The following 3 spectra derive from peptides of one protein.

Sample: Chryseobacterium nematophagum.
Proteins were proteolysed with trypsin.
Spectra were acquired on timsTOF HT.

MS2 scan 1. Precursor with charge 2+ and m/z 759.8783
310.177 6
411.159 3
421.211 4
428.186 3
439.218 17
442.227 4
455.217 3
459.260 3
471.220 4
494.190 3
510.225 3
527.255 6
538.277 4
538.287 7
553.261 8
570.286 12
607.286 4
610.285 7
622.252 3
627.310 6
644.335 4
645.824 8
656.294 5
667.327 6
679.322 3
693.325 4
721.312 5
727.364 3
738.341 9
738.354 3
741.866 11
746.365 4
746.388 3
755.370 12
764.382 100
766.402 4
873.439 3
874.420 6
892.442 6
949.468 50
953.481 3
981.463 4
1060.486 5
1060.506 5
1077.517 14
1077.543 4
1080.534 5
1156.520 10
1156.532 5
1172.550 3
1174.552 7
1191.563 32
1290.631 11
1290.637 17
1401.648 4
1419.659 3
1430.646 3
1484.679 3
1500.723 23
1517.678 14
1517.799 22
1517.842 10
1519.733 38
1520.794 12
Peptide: VEVNQGQPQ[Deamidated]VEYK, very strong, 99%
Fragment annotation:
mz,ion
310.177,y(2)
421.211,y(3)-H2O
428.186,int(NQGQ)
439.218,y(3)
442.227,b(4)
455.217,int(PQ[Deamidated]VE)
471.220,int(EVNQ)
538.287,y(4)
553.261,b(5)-NH3
570.286,b(5)
610.285,b(6)-NH3
627.310,b(6)
645.824,y(11)++
667.327,y(5)
738.341,b(7)-NH3
746.365,y(6)-H2O
755.370,b(7)
764.382,y(6)
874.420,y(7)-H2O
892.442,y(7)
949.468,y(8)
981.463,b(9)
1060.486,y(9)-NH3
1077.517,y(9)
1080.534,b(10)
1174.552,y(10)-NH3
1191.563,y(10)
1290.631,y(11)
1401.648,y(12)-H2O
1419.659,y(12)

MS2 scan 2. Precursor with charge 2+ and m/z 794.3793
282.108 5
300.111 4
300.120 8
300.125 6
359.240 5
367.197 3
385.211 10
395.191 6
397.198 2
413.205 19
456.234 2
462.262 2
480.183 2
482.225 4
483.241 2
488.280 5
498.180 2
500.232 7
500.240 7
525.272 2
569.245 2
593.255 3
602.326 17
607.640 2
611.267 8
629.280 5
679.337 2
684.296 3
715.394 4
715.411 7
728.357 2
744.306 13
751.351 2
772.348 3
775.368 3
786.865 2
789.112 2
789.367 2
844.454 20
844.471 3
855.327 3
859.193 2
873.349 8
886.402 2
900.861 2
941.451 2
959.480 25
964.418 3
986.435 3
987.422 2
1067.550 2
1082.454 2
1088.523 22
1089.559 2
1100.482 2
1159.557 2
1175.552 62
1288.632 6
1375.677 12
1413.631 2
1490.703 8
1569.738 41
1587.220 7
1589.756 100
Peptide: PDSISEDEINEALR, very strong, 99%
Fragment annotation:
mz,ion
282.108,b(3)-H2O
300.120,b(3)
359.240,y(3)
385.211,a(4)
395.191,b(4)-H2O
413.205,b(4)
482.225,b(5)-H2O
488.280,y(4)
500.232,b(5)
602.326,y(5)
611.267,b(6)-H2O
629.280,b(6)
679.337,y(12)-H2O++
715.411,y(6)
744.306,b(7)
844.454,y(7)
855.327,b(8)-H2O
873.349,b(8)
959.480,y(8)
986.435,b(9)
1082.454,b(10)-H2O
1088.523,y(9)
1100.482,b(10)
1175.552,y(10)
1288.632,y(11)
1375.677,y(12)
1413.631,b(13)
1490.703,y(13)

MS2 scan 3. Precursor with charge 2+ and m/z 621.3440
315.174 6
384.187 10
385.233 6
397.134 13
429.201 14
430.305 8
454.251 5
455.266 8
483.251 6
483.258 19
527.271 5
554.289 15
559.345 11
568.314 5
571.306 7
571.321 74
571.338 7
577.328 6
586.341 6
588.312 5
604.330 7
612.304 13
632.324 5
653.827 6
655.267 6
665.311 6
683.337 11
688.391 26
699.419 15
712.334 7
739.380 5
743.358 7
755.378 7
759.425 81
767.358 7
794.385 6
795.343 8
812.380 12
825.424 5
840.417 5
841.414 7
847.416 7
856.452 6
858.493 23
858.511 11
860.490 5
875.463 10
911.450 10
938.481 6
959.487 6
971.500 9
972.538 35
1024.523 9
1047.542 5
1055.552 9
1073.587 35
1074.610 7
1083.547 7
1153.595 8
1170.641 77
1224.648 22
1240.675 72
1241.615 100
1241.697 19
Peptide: APTNVAEEVIAK, very strong, 99%
Fragment annotation:
mz,ion
384.187,b(4)
429.201,int(VAEE)
430.305,y(4)
483.258,b(5)
554.289,b(6)
559.345,y(5)
612.304,int(PTNVAE)
683.337,b(7)
688.391,y(6)
759.425,y(7)
812.380,b(8)
858.493,y(8)
911.450,b(9)
972.538,y(9)
1024.523,b(10)
1073.587,y(10)
1170.641,y(11)

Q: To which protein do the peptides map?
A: Elongation factor G (fusA, A0A3M7LG00).

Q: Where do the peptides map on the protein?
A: PDSISEDEINEALR (245-258), VEVNQGQPQVEYK (483-495), APTNVAEEVIAK (691-702).

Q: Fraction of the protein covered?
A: Together they cover 39 out of 705 residues (6%).